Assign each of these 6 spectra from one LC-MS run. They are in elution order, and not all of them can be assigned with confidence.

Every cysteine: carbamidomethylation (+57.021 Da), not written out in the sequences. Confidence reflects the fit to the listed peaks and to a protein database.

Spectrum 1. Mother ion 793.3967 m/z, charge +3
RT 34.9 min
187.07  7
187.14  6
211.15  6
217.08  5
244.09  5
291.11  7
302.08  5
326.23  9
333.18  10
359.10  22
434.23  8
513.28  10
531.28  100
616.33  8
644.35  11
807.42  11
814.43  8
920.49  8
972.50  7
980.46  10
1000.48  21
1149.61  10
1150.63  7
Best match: IRNEMLGGEEGGNTLYIPTGEK (0.90)
Mods: none
Calculated monoisotopic mass: 2377.1584 Da
Bond coverage: 8 of 21
Interpreted peaks: 333.18 y3 +GEK, 434.23 y4 +T, 531.28 y5 +P, 807.42 y7 +YI, 920.49 y8 +L, 513.28 b4, 814.43 b7 +MLG, 1000.48 b9 +GE, 616.33 y12-H2O++, 187.07 internal GE, 211.15 internal IP, 244.09 internal NE

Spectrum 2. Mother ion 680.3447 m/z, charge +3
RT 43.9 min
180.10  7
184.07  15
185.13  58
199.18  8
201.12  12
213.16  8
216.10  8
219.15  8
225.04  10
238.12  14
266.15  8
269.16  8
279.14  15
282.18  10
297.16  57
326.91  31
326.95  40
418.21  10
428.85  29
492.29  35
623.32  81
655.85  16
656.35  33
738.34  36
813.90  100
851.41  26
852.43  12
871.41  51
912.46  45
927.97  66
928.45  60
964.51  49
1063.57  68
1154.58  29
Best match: AILDGSGDREISTTMAFVR (0.90)
Mods: none
Calculated monoisotopic mass: 2038.0153 Da
Bond coverage: 7 of 18
Interpreted peaks: 492.29 y4, 912.46 y8, 1154.58 y10 +EI, 655.85 y11++ +R, 813.90 y15++, 871.41 y16++ +D, 185.13 b2 +AI

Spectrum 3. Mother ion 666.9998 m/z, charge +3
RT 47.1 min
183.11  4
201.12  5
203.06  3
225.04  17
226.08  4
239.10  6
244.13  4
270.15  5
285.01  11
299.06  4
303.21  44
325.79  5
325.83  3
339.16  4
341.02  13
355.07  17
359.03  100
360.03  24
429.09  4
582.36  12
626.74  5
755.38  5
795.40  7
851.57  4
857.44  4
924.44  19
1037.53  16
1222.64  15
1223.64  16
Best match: SSISDTWGKLEETFDKR (0.90)
Mods: none
Calculated monoisotopic mass: 1997.9694 Da
Bond coverage: 5 of 16
Interpreted peaks: 303.21 y2 +KR, 795.40 y6, 924.44 y7 +E, 1037.53 y8 +L, 1222.64 y10 +GK, 270.15 b3-H2O, 1223.64 y10 iso1

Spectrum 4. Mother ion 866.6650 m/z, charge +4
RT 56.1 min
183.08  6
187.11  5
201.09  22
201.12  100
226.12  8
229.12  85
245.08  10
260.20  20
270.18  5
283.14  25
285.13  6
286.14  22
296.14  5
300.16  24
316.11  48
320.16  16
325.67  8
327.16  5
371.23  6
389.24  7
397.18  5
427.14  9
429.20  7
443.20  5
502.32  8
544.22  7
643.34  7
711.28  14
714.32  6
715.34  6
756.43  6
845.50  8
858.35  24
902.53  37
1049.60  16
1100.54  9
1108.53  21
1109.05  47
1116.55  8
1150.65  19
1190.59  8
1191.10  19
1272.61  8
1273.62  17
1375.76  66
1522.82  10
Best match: VEAEDAATYYCQQWSNNPWTFGGGTKLEIK (0.90)
Mods: only the fixed ones
Calculated monoisotopic mass: 3462.5827 Da
Bond coverage: 11 of 29
Interpreted peaks: 260.20 y2 +IK, 389.24 y3 +E, 502.32 y4 +L, 845.50 y8, 902.53 y9 +G, 1049.60 y10 +F, 1150.65 y11 +T, 229.12 b2 +VE, 300.16 b3 +A, 429.20 b4 +E, 544.22 b5 +D, 371.23 y3-H2O, 201.12 a2, 183.08 internal EA-H2O, 201.09 internal EA, 245.08 internal ED, 316.11 internal AED, 443.20 internal QQW

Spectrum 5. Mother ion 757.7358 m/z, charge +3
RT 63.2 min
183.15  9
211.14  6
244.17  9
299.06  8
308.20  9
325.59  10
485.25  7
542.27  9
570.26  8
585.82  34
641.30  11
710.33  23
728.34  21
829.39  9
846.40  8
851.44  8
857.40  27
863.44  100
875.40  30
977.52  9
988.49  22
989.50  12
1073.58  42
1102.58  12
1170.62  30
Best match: DFLGHASFILPPLPNTQFTR (0.90)
Mods: none
Calculated monoisotopic mass: 2270.1848 Da
Bond coverage: 8 of 19
Interpreted peaks: 863.44 y7, 1073.58 y9 +PL, 1170.62 y10 +P, 585.82 y10++, 570.26 b5, 641.30 b6 +A, 728.34 b7 +S, 875.40 b8 +F, 988.49 b9 +I, 710.33 b7-H2O, 857.40 b8-H2O, 542.27 a5, 183.15 internal LP-CO, 211.14 internal LP, 308.20 internal LPP

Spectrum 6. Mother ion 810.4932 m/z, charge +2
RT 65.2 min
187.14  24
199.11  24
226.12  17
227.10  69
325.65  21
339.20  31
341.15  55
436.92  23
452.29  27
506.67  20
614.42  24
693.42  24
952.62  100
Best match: not identified

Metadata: The protease here was trypsin. Note that the data were acquired on Q Exactive with HCD fragmentation.